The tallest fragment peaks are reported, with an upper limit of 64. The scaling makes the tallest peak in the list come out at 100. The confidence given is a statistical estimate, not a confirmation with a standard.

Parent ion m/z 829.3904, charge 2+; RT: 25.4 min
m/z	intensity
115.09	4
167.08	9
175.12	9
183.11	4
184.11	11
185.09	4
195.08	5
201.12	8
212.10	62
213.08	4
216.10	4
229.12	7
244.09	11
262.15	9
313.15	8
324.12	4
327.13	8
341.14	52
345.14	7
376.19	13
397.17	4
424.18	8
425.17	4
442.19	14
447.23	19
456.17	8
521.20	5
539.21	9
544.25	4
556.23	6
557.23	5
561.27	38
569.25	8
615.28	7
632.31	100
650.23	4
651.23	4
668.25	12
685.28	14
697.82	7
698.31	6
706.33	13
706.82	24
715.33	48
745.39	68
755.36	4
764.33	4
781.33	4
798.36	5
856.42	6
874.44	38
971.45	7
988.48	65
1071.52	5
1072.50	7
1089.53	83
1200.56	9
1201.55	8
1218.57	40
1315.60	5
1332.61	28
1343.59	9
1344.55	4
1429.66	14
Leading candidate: LDPNETNEIANANSR [high]
PTMs: none
Calculated monoisotopic mass: 1656.7703 Da
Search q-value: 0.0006
Protein: Large ribosomal subunit protein eL19 (RPL19, P84098)
Location: 24-38
Species: Homo sapiens
Neutral mass: 1656.766 Da
Peptide ends: one end was not made by the enzyme
Order taken from the database: L1-D2
Peaks accounted for: {"y1": 175.12, "y2": 262.15, "y3": 376.19, "y4": 447.23, "y5": 561.27, "y6": 632.31, "y7": 745.39, "y8": 874.44, "y9": 988.48, "y10": 1089.53, "y11": 1218.57, "y12": 1332.61, "y13": 1429.66, "y13++": 715.33, "b2": 229.12, "b5": 569.25, "y5-NH3": 544.25, "y6-NH3": 615.28, "y8-H2O": 856.42, "y9-NH3": 971.45, "y10-H2O": 1071.52, "y10-NH3": 1072.50, "y11-H2O": 1200.56, "y11-NH3": 1201.55, "y13-H2O++": 706.33, "y13-NH3++": 706.82, "a2": 201.12, "int. PN-CO": 184.11, "int. PN": 212.10, "int. TN": 216.10, "int. NE": 244.09, "int. DPN": 327.13, "int. PNE": 341.14, "int. NET": 345.14, "int. PNET": 442.19, "int. DPNE": 456.17, "int. PNETN": 556.23, "int. PNETNE": 685.28}

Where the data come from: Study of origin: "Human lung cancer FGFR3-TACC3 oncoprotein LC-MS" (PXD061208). The sample was prepared from Homo sapiens. Sample details: strain: A549; material: cell lysate immunoprecipitate; genotype: FGFR3 overexpression; extract: anti-FLAG immunoprecipitation. For digestion, trypsin was used. Instrument: Orbitrap Exploris 480 (fragmentation by HCD).